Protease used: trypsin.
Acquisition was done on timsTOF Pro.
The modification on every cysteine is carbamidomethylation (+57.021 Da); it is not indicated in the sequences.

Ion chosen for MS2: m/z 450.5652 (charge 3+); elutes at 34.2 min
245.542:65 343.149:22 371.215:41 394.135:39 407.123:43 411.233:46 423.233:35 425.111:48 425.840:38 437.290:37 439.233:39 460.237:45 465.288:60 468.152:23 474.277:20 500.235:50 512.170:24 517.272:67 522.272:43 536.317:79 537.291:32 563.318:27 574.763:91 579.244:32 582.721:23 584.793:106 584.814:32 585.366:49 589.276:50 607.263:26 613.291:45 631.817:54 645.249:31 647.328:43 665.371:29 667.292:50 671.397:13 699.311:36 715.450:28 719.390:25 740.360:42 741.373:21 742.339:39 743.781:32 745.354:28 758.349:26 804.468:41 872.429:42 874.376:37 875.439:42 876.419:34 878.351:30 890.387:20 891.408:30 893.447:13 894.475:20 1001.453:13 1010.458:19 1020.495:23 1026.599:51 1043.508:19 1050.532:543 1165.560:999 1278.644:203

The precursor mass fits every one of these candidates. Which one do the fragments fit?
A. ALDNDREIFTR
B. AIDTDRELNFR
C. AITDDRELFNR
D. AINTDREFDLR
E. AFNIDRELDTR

Pick A, ALDNDREIFTR.

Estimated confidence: high, 99%
What each peak is:
  411.233 y6²⁺
  423.233 y3
  460.237 y7-NH3²⁺
  536.317 y4
  574.763 y9-NH3²⁺
  665.371 y5
  1050.532 y8
  1165.560 y9
  1278.644 y10